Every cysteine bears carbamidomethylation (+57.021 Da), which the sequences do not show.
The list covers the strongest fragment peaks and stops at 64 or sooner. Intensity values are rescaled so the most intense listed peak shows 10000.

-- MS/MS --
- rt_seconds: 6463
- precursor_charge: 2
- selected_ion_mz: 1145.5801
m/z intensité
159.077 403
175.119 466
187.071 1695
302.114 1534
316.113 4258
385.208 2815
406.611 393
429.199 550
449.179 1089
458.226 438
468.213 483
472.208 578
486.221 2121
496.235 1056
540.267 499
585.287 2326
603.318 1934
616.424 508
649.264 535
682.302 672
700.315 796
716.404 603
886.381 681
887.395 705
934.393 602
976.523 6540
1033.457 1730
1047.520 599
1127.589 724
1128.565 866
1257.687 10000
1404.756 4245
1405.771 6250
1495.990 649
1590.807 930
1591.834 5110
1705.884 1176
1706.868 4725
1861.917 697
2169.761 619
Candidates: {"DAELGVDWFIPAPYIGSQGVR": "99%"}
PTMs: none; Theoretical neutral mass: 2289.1430 Da; Explained intensity: 74%; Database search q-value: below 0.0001; Protein's organism: Sordaria macrospora; Residues the ladder does not order: D1-A2, I10-A12, P13-Y14, G16-V20
Peaks accounted for: y_1 +R (175.119) | y_6 (603.318) | y_7 +I (716.404) | y_9 +PY (976.523) | y_12 +IPA (1257.687) | y_13 +F (1404.756) | y_15 +DW (1705.884) | b_2 +DA (187.071) | b_3 +E (316.113) | b_4 +L (429.199) | b_5 +G (486.221) | b_6 +V (585.287) | b_7 +D (700.315) | b_8 +W (886.381) | b_9 +F (1033.457) | y_11-NH3 (1127.589) | b_5-H2O (468.213) | b_7-H2O (682.302) | a_2 (159.077) | a_5 (458.226) | internal DW (302.114) | internal LGVD (385.208) | internal DWF (449.179) | y_13 M+1 (1405.771)

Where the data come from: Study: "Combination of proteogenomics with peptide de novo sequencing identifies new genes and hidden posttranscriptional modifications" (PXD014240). Species of origin: Sordaria macrospora. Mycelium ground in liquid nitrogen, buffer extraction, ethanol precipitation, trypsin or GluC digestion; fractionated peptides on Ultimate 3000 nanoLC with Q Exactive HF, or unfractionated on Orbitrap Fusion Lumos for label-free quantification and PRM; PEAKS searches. Digested with trypsin.